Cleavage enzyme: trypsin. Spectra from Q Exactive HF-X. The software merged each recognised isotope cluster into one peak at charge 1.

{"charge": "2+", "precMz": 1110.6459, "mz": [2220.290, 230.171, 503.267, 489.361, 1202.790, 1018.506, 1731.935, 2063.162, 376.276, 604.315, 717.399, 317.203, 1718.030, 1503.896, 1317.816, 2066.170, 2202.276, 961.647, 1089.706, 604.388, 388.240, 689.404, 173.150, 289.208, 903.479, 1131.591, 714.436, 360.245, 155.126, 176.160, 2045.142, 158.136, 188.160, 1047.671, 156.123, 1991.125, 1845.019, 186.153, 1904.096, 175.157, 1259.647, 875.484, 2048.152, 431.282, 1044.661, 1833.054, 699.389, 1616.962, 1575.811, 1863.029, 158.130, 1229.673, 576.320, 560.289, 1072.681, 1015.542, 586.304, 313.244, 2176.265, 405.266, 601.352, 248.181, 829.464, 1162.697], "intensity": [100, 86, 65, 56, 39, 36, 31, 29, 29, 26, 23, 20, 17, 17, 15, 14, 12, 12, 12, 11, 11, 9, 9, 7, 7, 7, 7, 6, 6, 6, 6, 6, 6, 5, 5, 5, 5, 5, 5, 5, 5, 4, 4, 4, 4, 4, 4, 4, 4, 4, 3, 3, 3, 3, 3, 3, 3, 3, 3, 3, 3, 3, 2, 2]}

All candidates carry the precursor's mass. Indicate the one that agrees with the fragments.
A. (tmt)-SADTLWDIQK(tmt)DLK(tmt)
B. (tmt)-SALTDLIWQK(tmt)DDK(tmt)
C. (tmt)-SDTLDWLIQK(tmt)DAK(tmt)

A, which is (tmt)-SADTLWDIQK(tmt)DLK(tmt).

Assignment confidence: 99%
Assigned peaks:
cleaved tag 230.171
a1 289.208
b1 317.203
a2 360.245
y1 376.276
b2 388.240
y2 489.361
b3 503.267
a4 576.320
b4-H2O 586.304
internal QK(tmt)D 601.352
b4 604.315
y3 604.388
a5 689.404
b5-H2O 699.389
internal DIQK(tmt) 714.436
b5 717.399
a6 875.484
b6 903.479
y4 961.647
b7 1018.506
y5-NH3 1072.681
y5 1089.706
b8 1131.591
y6 1202.790
b9 1259.647
y7 1317.816
y8 1503.896
y10 1718.030
b11 1731.935
y11 1833.054
b12 1845.019
y12 1904.096
prec 2220.290